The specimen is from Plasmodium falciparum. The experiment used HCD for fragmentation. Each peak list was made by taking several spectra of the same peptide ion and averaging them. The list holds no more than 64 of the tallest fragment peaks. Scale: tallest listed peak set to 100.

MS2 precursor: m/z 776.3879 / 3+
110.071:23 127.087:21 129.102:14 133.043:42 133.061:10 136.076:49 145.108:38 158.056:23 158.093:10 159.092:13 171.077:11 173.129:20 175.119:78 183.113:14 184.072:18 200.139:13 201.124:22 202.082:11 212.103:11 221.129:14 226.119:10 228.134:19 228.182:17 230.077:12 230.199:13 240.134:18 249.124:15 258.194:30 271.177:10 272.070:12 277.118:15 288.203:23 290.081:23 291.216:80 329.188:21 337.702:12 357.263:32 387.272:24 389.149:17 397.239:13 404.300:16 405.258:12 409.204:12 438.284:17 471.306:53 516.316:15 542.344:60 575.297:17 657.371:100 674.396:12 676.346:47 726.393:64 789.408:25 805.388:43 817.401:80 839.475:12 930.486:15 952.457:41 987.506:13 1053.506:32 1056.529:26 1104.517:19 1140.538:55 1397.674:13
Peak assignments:
175.119,y1+ +R
288.203,y2+ +I
387.272,y3+ +V
516.316,y4+ +E
676.346,y5+ +C[+57.0215]
805.388,y6+ +E
952.457,y7+ +F
1053.506,y8+ +T
1140.538,y9+ +S
1397.674,y12+ +GSL
258.194,b1+ +[+144.1021]-I
357.263,b2+ +V
471.306,b3+ +N
542.344,b4+ +A
657.371,b5+ +D
817.401,b6+ +C[+57.0215]
930.486,b7+ +I
987.506,b8+ +G
158.093,y1-NH3+
271.177,y2-NH3+
1056.529,b9-H2O+
230.199,a1+
789.408,a6+
173.129,int SL-CO
183.113,int SL-H2O
201.124,int SL
221.129,int TF-CO
249.124,int TF
272.070,int EC[+57.0215]-H2O
277.118,int FE
290.081,int EC[+57.0215]
389.149,int DC[+57.0215]I
133.043,imm. C(cam)
145.108,tag ion
Sequence: [+144.1021]-IVNADC[+57.0215]IGSLSTFEC[+57.0215]EVIR
Posterior probability: 99%
Formula: C96[13C]3H163N26[15N]O33S2; Calculated monoisotopic mass: 2326.1419 Da; Explained intensity: 64%; Backbone bonds with an ion: 17 of 18